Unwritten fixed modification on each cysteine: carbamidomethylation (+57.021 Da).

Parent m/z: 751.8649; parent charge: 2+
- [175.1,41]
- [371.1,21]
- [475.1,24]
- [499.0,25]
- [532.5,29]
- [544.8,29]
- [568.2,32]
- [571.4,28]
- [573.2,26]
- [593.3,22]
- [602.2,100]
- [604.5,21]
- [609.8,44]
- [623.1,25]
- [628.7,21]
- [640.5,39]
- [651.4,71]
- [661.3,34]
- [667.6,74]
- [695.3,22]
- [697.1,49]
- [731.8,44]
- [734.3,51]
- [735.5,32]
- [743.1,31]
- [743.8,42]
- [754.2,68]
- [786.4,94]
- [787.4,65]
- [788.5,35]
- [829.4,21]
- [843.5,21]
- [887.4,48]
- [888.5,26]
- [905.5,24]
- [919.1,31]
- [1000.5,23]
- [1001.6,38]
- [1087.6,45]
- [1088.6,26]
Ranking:
1) GATDASLTPYHVDR (good)
Mods: none
Elemental formula: C64H99N19O23
Theoretical neutral mass: 1501.7161 Da
Bonds covered: 5 of 13
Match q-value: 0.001
Protein match: Metal-dependent phosphohydrolase (Tery_0244, Q119U4)
Organism: Trichodesmium erythraeum
Interpreted peaks: 175.1 = y1, 371.1 = y3-H2O, 475.1 = a6, 544.8 = y9++, 743.1 = precursor-H2O++, 786.4 = y6, 887.4 = y7, 888.5 = y7 M+1, 1000.5 = y8, 1087.6 = y9, 1088.6 = y9 M+1

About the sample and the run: The sample was obtained from Trichodesmium erythraeum IMS101. Sample conditions: strain: IMS101. Peptides were produced with trypsin as the protease. Acquisition instrument: Orbitrap Fusion. Low-resolution MS/MS; allow 0.5 m/z on fragment masses.